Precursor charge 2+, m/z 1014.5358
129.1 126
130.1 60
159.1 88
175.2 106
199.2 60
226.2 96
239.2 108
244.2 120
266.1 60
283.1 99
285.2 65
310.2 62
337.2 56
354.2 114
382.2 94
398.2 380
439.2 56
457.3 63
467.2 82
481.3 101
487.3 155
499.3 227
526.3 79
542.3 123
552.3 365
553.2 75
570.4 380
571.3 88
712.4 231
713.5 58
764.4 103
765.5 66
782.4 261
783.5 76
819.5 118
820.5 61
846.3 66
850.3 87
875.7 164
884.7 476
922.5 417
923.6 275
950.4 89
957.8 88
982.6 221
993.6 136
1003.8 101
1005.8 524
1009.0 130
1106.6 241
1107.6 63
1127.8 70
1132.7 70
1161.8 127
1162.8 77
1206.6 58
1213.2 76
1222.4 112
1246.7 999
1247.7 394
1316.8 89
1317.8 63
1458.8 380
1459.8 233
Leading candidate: IFHTAPDPNIPLPQPQSR
Certainty: confident, 99%
Could also be: none close
Modifications: none; Intensity explained: 72%; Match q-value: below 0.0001; Source protein: Rho GTPase-activating protein 42 (Arhgap42, B2RQE8); Position in protein: 537-554; Species: Mus musculus; Observed mass: 2027.057 Da
Explained peaks:
175.2  y1 +R
487.3  y4 +PQS
712.4  y6 +PQ
922.5  y8 +PL
1246.7  y11 +PNI
1458.8  y13 +PD
884.7  y16++ +HTA
398.2  b3 +IFH
499.3  b4 +T
570.4  b5 +A
782.4  b7 +PD
993.6  b9 +PN
1106.6  b10 +I
1316.8  b12 +PL
1132.7  y10-NH3
481.3  b4-H2O
552.3  b5-H2O
764.4  b7-H2O
542.3  a5
244.2  y2-H2O or b2-NH3
875.7  y16-H2O++ or b16-NH3++
1005.8  p-H2O++
553.2  b5-H2O iso1
571.3  b5 iso1
713.5  y6 iso1
783.5  b7 iso1
923.6  y8 iso1
1107.6  b10 iso1
1247.7  y11 iso1
1317.8  b12 iso1
1459.8  y13 iso1

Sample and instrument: Biological source: Mus musculus. Sample details: strain: TX1072 female embryonic stem cell line or derived clone; material: embryonic stem cell nuclear extract; extract: anti-FLAG immunoprecipitation, on-bead digest. enzyme=trypsin. Mass spectrometer Orbitrap Fusion, fragmentation HCD. The fragment scans are low resolution (about ±0.5 m/z).